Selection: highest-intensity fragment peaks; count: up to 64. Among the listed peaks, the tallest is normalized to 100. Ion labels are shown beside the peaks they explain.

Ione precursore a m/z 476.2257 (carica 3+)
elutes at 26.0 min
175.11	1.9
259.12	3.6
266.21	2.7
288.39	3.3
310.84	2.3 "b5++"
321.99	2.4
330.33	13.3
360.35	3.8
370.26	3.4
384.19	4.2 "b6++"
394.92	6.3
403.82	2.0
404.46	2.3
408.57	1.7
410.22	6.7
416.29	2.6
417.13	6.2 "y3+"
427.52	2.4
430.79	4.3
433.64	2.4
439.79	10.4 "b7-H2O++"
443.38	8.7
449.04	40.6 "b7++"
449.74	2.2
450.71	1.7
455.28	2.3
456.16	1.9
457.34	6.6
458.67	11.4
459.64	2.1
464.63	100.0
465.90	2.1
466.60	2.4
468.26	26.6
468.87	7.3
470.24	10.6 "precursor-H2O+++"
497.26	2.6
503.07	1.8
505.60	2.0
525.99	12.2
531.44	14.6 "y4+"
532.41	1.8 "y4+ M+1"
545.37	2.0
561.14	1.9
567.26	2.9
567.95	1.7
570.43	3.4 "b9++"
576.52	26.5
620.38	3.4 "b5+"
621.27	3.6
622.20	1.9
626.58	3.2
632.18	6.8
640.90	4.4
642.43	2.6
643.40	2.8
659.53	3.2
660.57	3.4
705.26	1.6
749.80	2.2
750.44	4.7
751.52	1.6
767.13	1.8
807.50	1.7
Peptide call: KQM[Oxidation]TDFENELR
Probability: 99%
Other candidates: none found
PTMs: oxidation on M3; Formula: C59H95N17O22S; Calculated mass: 1425.6558 Da; Intensity explained: 22%; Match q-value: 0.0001; Observed mass: 1425.655 Da

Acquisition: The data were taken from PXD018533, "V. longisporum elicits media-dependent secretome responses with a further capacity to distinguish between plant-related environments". This sample is of Verticillium longisporum origin. The sample: strain: Vl43; material: culture supernatant (exoproteome); medium: simulated xylem medium; time: 4 days in test medium after 4 days pre-culture. The proteins had been digested by trypsin. Measured on LTQ Orbitrap Velos (CID). MS2 resolution: low (0.5 m/z tolerance).